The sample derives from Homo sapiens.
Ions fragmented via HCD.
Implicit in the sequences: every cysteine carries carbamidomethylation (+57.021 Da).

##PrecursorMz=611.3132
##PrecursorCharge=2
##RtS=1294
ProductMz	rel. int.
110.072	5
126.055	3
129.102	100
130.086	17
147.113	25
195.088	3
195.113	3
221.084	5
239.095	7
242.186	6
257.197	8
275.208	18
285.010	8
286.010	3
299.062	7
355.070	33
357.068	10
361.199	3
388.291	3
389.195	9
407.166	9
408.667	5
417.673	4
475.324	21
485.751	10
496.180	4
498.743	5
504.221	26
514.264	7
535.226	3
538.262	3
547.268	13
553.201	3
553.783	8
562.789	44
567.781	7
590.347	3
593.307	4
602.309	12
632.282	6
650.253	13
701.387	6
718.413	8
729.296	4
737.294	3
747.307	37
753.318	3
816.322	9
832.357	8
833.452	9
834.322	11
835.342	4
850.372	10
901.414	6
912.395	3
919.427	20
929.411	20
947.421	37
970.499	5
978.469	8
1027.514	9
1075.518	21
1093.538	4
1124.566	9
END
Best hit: PPGHDQDSLKK
How sure: firm, 99%
Modifications: none
Molecular formula: C52H84N16O18
Explained intensity: 76%
Protein's organism: Homo sapiens
Residues whose order the peaks leave open: none
Assignments: 147.113 [y1]; 275.208 [y2]; 388.291 [y3]; 475.324 [y4]; 590.347 [y5]; 718.413 [y6]; 970.499 [y8]; 485.751 [y8++]; 1027.514 [y9]; 514.264 [y9++]; 1124.566 [y10]; 562.789 [y10++]; 195.113 [b2]; 389.195 [b4]; 504.221 [b5]; 632.282 [b6]; 747.307 [b7]; 417.673 [b8++]; 947.421 [b9]; 1075.518 [b10]; 538.262 [b10++]; 129.102 [y1-H2O]; 130.086 [y1-NH3]; 257.197 [y2-H2O]; 701.387 [y6-NH3]; 553.783 [y10-H2O++]; 729.296 [b7-H2O]; 816.322 [b8-H2O]; 408.667 [b8-H2O++]; 929.411 [b9-H2O]; 361.199 [a4]; 919.427 [a9]; 602.309 [p-H2O++]; 195.088 [internal GH]; 242.186 [internal LK]; 407.166 [internal PGHD]; 496.180 [internal HDQD]; 535.226 [internal PGHDQ]; 650.253 [internal PGHDQD]; 110.072 [imm. H]